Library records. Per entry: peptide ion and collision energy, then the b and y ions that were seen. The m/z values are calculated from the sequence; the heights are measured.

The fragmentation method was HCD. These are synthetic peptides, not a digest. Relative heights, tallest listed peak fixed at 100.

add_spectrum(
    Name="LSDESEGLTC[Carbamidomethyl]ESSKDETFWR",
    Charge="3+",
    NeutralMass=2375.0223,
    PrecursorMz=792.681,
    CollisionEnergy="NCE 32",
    mz=[175.12,201.12,316.15,508.27,578.28,609.31,722.81,738.36,773.34,853.38,858.39,922.91,966.43,981.48,1030.95,1068.51,1088.46,1131.98,1155.54,1284.59,1444.62,1545.66],
    intensity=[60.3,51.4,31.5,15.8,17.2,23.9,18.7,40.6,81.9,46.2,96.8,37.1,100.0,24.2,26.0,21.6,60.7,52.3,52.8,36.6,35.0,26.7],
    label=["y1","b2","b3","y3","y9(2+)","y4","y11(2+)","y5","y12(2+)","y6","y14(2+)","y15(2+)","y16(2+)","y7","y17(2+)","y8","y18(2+)","y19(2+)","y9","y10","y11","y12"]
)

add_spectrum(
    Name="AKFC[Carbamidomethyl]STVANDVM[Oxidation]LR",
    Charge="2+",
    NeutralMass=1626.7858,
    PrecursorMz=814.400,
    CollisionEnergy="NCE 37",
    mz=[175.12,200.14,288.20,347.21,435.24,507.24,534.31,649.33,763.38,778.88,794.39,834.41,933.48,1034.53,1121.56,1281.59,1428.66],
    intensity=[60.2,100.0,22.9,74.7,8.1,10.6,37.4,9.6,23.7,3.6,6.2,60.5,25.0,23.9,36.4,22.3,14.8],
    label=["y1","b2","y2","b3","y3","b4","y4","y5","y6","y13(2+)","b7","y7","y8","y9","y10","y11","y12"]
)

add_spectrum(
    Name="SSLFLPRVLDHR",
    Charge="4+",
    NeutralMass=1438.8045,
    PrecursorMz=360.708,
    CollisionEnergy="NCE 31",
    mz=[156.59,175.07,175.12,298.18,312.18,427.20,446.76,503.30,540.29,576.84,633.38,639.36],
    intensity=[1.2,7.0,20.7,2.7,100.0,1.3,25.9,12.9,1.0,21.7,0.7,2.0],
    label=["y2(2+)","b2","y1","y7(3+)","y2","y3","y7(2+)","y8(2+)","y4","y9(2+)","y10(2+)","y5"]
)

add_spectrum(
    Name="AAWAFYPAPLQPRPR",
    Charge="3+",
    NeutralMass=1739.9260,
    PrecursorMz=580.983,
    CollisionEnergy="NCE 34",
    mz=[143.08,175.12,272.17,329.16,400.20,432.26,467.78,516.31,525.33,547.27,597.84,653.38,671.37,706.89,799.93,863.52,934.56,1031.61],
    intensity=[3.4,22.9,5.0,19.1,9.9,32.5,9.1,100.0,6.4,2.7,47.1,2.8,46.0,38.2,9.2,11.0,2.9,8.9],
    label=["b2","y1","y2","b3","b4","y7(2+)","y8(2+)","y9(2+)","y4","b5","y10(2+)","y5","y11(2+)","y12(2+)","y13(2+)","y7","y8","y9"]
)

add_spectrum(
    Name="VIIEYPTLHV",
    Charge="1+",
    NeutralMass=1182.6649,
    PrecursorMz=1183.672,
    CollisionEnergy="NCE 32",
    mz=[213.16,255.15,326.24,368.23,455.29,469.28,566.33,618.35,729.39,816.45,858.44,929.53,971.52,1066.59,1084.60],
    intensity=[23.5,62.3,16.5,18.5,37.5,3.6,100.0,16.6,29.6,4.9,7.8,9.6,6.4,15.7,7.6],
    label=["b2","y2","b3","y3","b4","y4","y5","b5","y6","b7","y7","b8","y8","b9","y9"]
)

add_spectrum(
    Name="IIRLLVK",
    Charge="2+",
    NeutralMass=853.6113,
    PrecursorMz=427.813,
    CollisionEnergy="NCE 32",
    mz=[147.11,227.18,246.18,248.68,305.23,359.27,371.27,383.28,472.35,496.36,609.44,628.45,708.51,741.53],
    intensity=[60.3,6.3,15.5,4.3,3.2,1.9,4.0,15.3,2.0,25.5,100.0,17.5,61.1,20.7],
    label=["y1","b2","y2","b4(2+)","b5(2+)","y3","y6(2+)","b3","y4","b4","b5","y5","b6","y6"]
)

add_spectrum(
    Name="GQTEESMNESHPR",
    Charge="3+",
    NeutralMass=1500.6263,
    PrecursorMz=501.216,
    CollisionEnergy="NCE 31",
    mz=[175.12,186.09,205.12,248.63,272.17,287.14,370.18,409.23,435.70,479.21,496.26,543.74,608.26,625.31,658.78,739.35,870.39,957.42,1086.46],
    intensity=[12.0,59.5,5.3,6.3,100.0,9.4,16.1,23.9,11.6,30.9,50.4,30.9,21.7,35.4,36.4,56.5,21.2,36.3,37.2],
    label=["y1","b2","y3(2+)","y4(2+)","y2","b3","y6(2+)","y3","y7(2+)","y8(2+)","y4","y9(2+)","y10(2+)","y5","y11(2+)","y6","y7","y8","y9"]
)

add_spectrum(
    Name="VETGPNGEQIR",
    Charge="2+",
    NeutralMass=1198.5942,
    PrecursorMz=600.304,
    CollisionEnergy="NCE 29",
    mz=[175.12,229.12,288.20,330.17,407.21,435.73,486.25,545.30,550.77,602.33,716.37,813.42,870.44,971.49],
    intensity=[24.3,64.5,9.8,12.1,63.4,33.4,100.0,7.8,7.8,17.7,11.7,41.7,51.1,71.5],
    label=["y1","b2","y2","b3","y7(2+)","y8(2+)","y9(2+)","y4","y10(2+)","y5","y6","y7","y8","y9"]
)

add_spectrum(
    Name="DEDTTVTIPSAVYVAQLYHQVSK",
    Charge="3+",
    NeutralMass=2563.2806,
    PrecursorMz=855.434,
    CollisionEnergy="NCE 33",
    mz=[147.11,234.14,245.08,360.10,461.15,461.27,562.20,598.33,753.41,761.39,796.93,845.45,874.48,901.99,952.52,1002.54,1073.57,1172.64,1335.71,1434.77,1592.84,1689.90],
    intensity=[8.6,10.0,29.9,24.0,19.3,8.1,4.9,14.1,5.9,17.5,5.4,100.0,9.9,15.7,12.9,15.5,34.0,21.3,28.4,10.1,4.2,26.7],
    label=["y1","y2","b2","b3","b4","y4","b5","y5","y13(2+)","y6","y14(2+)","y15(2+)","y7","y16(2+)","y17(2+)","y8","y9","y10","y11","y12","y14","y15"]
)

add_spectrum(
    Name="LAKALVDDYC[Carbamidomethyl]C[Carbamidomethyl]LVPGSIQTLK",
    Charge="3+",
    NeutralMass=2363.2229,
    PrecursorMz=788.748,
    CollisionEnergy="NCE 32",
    mz=[147.11,185.13,260.20,313.22,361.24,384.26,413.74,422.25,471.78,489.30,495.27,497.34,575.28,596.41,602.39,655.30,689.42,711.44,711.84,746.44,826.47,843.49,942.56,989.53,1055.65,1149.56,1215.68,1309.59,1422.68,1521.74],
    intensity=[3.0,2.6,1.8,2.7,4.2,4.0,2.6,35.3,1.2,6.2,3.1,5.4,1.7,7.8,1.9,2.3,3.2,2.8,0.6,8.9,10.8,100.0,8.5,4.5,1.8,3.3,1.3,4.9,3.1,1.4],
    label=["y1","b2","y2","b3","y3","b4","b8(2+)","y8(2+)","y9(2+)","y4","b9(2+)","b5","b10(2+)","b6","y5","b11(2+)","y6","b7","b12(2+)","y7","b8","y8","y9","b9","y10","b10","y11","b11","b12","b13"]
)

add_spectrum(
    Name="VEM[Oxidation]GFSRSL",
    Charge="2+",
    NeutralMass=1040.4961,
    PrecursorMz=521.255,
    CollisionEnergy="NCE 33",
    mz=[132.10,219.13,229.12,305.17,376.15,407.20,412.19,433.18,455.71,462.27,471.72,609.34,666.36,813.39,823.38,942.43],
    intensity=[2.6,3.8,32.9,1.0,3.7,13.5,0.9,0.8,0.6,38.4,3.7,17.4,100.0,61.1,1.0,15.2],
    label=["y1","y2","b2","y5(2+)","b3","y7(2+)","b7(2+)","b4","b8(2+)","y4","y8(2+)","y5","y6","y7","b7","y8"]
)

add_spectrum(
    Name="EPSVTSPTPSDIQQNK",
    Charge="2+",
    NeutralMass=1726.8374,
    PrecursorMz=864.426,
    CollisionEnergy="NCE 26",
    mz=[147.11,227.10,261.16,314.13,389.21,413.20,465.24,514.25,517.27,564.29,601.28,607.80,630.36,658.33,698.34,707.86,745.38,751.38,799.38,799.90,929.47,1030.52,1098.49,1127.57,1211.58,1214.60,1315.65,1339.64,1414.72,1501.75],
    intensity=[3.2,1.8,8.5,3.3,8.4,8.3,2.5,8.7,12.4,13.8,10.5,10.8,9.6,7.8,1.2,2.1,4.9,2.8,5.7,6.1,53.0,7.0,1.8,100.0,1.6,46.3,34.9,1.7,2.0,2.1],
    label=["y1","b2","y2","b3","y3","b4","y8(2+)","b5","y4","y10(2+)","b6","y11(2+)","y5","y12(2+)","b7","y13(2+)","y6","y14(2+)","b8","y15(2+)","y8","y9","b11","y10","b12","y11","y12","b13","y13","y14"]
)